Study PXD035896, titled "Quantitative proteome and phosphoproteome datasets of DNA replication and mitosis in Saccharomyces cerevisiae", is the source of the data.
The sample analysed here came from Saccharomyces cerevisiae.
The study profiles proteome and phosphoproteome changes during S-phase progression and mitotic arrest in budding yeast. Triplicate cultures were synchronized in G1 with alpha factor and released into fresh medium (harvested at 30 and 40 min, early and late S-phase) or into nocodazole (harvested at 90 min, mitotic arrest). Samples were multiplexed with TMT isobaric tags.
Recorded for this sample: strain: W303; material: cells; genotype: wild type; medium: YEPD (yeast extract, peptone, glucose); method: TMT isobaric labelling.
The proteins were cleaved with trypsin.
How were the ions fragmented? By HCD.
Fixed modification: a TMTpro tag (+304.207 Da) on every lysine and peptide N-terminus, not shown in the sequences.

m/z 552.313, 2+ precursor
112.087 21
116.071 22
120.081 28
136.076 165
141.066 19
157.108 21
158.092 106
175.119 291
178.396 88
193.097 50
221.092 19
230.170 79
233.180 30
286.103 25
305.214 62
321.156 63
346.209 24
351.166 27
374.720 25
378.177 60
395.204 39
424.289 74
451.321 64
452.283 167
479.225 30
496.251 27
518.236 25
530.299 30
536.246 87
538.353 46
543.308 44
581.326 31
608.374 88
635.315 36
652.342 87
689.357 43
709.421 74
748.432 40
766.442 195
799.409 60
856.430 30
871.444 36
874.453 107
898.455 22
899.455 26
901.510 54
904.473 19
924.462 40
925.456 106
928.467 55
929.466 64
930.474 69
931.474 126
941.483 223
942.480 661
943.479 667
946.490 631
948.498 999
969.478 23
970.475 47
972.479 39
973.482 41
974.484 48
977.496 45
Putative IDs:
* FVGTGYR [95%]
Mods: only the fixed ones; Calculated monoisotopic mass: 1102.6096 Da; Share of listed intensity explained: 27%; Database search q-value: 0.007; Protein: Large ribosomal subunit protein uL6m (MRPL6, P32904); Position in protein: 124-130; Organism: Saccharomyces cerevisiae
Marked peaks: 112.087 [imm. R-NH3], 120.081 [imm. F], 136.076 [imm. Y], 157.108 [y1-H2O+], 158.092 [y1-NH3+], 175.119 [y1+], 305.214 [cleaved tag], 321.156 [y2-NH3+], 378.177 [y3-NH3+], 395.204 [y3+], 424.289 [a1+], 452.283 [b1+], 479.225 [y4-NH3+], 496.251 [y4+], 536.246 [y5-NH3+], 543.308 [prec-H2O++], 608.374 [b3+], 635.315 [y6-NH3+], 652.342 [y6+], 709.421 [b4+], 748.432 [b5-H2O+], 766.442 [b5+]